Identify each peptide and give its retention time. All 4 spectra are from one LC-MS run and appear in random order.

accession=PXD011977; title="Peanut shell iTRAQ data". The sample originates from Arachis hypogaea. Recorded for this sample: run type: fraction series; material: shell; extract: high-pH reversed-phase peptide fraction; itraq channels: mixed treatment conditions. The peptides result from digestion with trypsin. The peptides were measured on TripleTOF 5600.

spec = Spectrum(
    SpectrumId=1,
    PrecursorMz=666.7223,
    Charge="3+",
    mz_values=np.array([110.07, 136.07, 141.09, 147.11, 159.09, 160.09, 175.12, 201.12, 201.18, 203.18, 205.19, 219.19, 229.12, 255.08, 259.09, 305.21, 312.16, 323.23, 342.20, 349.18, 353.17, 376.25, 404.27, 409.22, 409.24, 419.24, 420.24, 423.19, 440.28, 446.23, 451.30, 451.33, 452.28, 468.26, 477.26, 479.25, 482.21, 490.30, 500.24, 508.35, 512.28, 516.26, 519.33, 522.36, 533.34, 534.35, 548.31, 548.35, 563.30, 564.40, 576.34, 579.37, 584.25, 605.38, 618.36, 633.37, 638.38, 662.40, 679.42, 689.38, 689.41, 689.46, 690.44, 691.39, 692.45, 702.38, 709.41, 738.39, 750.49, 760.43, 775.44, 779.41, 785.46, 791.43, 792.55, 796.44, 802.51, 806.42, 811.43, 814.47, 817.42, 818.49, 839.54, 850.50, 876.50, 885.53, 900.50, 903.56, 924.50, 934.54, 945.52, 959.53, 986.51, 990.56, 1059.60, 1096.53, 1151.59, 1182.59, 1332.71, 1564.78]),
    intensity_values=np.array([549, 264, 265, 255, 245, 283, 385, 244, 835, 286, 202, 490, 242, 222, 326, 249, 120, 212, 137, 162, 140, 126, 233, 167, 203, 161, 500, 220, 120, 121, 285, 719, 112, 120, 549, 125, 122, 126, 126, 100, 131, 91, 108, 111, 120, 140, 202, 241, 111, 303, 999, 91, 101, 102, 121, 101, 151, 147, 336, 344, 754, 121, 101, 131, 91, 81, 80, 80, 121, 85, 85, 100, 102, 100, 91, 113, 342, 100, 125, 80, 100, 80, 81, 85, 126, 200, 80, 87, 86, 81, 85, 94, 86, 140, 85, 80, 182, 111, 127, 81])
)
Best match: [iTRAQ8plex]-DGVILTSTDLN[Deamidated]IK[iTRAQ8plex] 0.98
Fragment assignments: 305.21 cleaved tag | 342.20 internal-LN[Deamidated]I | 420.24 b1 | 451.33 y1 | 477.26 b2 | 548.31 y7²⁺ | 564.40 y2 | 576.34 b3 | 662.40 y3-NH3 | 679.42 y3 | 689.41 b4 | 802.51 b5 | 885.53 b6-H2O | 990.56 b7
tR = 30.1 min

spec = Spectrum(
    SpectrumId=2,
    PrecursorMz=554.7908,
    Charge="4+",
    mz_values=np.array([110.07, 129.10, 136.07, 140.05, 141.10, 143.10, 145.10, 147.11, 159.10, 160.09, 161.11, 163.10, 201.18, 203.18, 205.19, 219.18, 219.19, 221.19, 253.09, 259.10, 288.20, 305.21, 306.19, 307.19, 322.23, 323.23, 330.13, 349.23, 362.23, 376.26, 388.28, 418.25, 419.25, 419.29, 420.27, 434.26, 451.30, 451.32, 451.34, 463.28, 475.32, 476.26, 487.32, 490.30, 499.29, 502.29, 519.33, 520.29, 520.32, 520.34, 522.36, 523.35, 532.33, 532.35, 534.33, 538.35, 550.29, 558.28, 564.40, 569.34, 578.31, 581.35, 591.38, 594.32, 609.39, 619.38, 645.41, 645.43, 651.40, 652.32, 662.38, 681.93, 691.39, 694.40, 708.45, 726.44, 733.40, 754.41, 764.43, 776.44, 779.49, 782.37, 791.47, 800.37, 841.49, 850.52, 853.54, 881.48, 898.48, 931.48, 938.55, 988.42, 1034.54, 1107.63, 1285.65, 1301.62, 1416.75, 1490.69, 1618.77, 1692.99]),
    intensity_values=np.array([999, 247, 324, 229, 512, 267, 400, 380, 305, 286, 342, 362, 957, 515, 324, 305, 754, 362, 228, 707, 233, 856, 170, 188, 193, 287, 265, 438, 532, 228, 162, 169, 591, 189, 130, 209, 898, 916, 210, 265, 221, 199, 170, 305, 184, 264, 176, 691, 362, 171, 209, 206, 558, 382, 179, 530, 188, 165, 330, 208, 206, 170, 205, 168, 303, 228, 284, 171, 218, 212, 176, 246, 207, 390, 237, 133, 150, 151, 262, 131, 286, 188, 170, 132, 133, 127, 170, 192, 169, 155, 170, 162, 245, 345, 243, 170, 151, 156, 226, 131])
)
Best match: [iTRAQ8plex]-GTGVNSVDHFN[Deamidated]GQFK[iTRAQ8plex] 0.95
Fragment assignments: 110.07 imm. H | 362.23 b1 | 451.32 y1 | 463.28 b2 | 502.29 b3-H2O | 520.29 b3 | 550.29 p-H2O⁴⁺ | 581.35 y2-NH3 | 619.38 b4 | 726.44 y3 | 733.40 b5 | 881.48 y5-NH3 | 898.48 y5 | 1034.54 b8 | 1301.62 b10-NH3 | 1490.69 b12 | 1618.77 b13
tR = 16.2 min

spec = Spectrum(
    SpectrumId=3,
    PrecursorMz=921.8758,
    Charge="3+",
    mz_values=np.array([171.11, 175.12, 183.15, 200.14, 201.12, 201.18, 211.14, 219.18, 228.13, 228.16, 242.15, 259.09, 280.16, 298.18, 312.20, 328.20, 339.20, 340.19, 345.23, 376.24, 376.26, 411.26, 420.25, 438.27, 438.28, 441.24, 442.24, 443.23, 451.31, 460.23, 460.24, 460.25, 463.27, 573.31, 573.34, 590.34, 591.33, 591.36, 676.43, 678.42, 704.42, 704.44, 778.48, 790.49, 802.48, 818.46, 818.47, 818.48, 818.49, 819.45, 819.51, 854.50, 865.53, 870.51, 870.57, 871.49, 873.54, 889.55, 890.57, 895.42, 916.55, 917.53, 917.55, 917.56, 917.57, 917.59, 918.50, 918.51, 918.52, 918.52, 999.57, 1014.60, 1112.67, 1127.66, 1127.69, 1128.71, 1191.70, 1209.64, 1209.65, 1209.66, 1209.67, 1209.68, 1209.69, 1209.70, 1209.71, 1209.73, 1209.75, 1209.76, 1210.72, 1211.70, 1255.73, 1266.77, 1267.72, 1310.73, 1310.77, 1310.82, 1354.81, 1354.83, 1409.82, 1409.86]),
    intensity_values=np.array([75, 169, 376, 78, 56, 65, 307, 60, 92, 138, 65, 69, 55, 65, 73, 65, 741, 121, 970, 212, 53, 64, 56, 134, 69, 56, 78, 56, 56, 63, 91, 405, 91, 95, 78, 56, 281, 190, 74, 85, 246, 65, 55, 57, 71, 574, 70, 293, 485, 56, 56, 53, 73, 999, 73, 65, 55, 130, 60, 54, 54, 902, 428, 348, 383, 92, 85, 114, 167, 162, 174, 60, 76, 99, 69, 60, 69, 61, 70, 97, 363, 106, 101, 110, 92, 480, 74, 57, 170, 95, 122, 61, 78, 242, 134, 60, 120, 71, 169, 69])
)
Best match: [iTRAQ8plex]-ASQLNVPLQVVTPLEPSLLN[Deamidated]GLR 0.99
Fragment assignments: 175.12 y1 | 280.16 internal-VTP-H2O | 298.18 internal-VTP | 328.20 y3-NH3 | 339.20 internal-PLQ | 340.19 internal-PLE | 345.23 y3 | 376.24 b1 | 411.26 internal-VTPL | 441.24 internal-TPLE | 443.23 y4-NH3 | 460.25 y4 | 463.27 b2 | 573.34 y5 | 591.33 b3 | 676.43 a4 | 704.42 b4 | 818.47 b5 | 870.51 y8 | 889.55 a6 | 917.53 b6 | 1014.60 b7 | 1127.66 b8 | 1209.68 y11 | 1255.73 b9 | 1310.73 y12 | 1354.81 b10 | 1409.82 y13
tR = 53.8 min

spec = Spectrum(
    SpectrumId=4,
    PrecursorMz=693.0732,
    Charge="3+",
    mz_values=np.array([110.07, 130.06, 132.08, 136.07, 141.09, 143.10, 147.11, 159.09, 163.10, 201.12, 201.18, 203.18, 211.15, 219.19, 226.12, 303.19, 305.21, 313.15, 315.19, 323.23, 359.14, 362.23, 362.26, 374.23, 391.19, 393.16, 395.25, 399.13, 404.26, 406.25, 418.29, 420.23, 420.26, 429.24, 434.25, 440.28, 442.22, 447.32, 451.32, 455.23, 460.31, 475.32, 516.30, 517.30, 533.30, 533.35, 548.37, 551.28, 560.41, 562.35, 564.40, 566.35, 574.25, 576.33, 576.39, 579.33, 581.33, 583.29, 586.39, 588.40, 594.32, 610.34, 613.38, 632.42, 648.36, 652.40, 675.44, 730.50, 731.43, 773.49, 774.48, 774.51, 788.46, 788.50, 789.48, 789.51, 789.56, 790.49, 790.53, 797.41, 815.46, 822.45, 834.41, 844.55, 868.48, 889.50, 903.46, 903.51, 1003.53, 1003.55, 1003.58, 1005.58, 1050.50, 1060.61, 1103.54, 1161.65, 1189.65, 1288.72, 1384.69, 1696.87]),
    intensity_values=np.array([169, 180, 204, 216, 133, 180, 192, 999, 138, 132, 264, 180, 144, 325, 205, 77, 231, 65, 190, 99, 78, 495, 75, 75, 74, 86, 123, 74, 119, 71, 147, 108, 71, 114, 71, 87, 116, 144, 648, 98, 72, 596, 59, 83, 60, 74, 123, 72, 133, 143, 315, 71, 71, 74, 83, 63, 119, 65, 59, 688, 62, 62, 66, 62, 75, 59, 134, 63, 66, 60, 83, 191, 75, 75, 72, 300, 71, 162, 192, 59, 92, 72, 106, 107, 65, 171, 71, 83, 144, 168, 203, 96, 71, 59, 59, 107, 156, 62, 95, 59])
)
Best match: [iTRAQ8plex]-GIIWN[Deamidated]NWVPQLK[iTRAQ8plex] 0.95; else [iTRAQ8plex]-GIIWNN[Deamidated]WVPQLK[iTRAQ8plex] 0.05
These differ only in where the modification sits.
Fragment assignments (first sequence): 159.09 imm. W | 305.21 cleaved tag | 362.23 b1 | 395.25 y4²⁺ | 447.32 a2 | 451.32 y1 | 475.32 b2 | 560.41 a3 | 564.40 y2 | 588.40 b3 | 675.44 y3-NH3 | 774.48 b4 | 789.51 y4 | 889.50 b5 | 1003.55 b6 | 1189.65 b7 | 1288.72 b8
tR = 48.5 min